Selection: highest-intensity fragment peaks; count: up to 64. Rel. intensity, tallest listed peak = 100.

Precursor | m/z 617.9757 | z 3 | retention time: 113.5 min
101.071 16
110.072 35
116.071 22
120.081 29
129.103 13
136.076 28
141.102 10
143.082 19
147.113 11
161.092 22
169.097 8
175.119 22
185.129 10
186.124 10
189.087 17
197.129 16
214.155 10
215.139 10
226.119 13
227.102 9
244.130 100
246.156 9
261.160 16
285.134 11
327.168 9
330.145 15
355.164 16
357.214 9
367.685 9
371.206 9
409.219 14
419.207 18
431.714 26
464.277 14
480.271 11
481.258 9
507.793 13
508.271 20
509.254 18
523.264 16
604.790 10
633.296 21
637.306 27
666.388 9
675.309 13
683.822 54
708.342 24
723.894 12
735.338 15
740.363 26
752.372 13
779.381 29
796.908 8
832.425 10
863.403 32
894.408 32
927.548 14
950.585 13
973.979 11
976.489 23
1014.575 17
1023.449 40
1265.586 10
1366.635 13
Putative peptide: STGC[Carbamidomethyl]DFAVSPK[Carbamidomethyl]LIPM[Oxidation]R (prob. 0.35)
Peak labels: {"Imm-F": 120.081, "a2": 161.092, "y1": 175.119, "b2": 189.087, "y3": 419.207, "y7²⁺": 464.277, "y8²⁺": 507.793, "y12²⁺": 723.894, "y14²⁺": 832.425, "y7": 927.548, "y8-CH4SO": 950.585, "y8": 1014.575}

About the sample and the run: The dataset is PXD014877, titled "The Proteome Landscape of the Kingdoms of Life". The sample: organism: Gallus gallus; fraction: high-pH fraction 7. Proteins were cut into peptides with trypsin. Mass spectrometer Q Exactive, fragmentation HCD.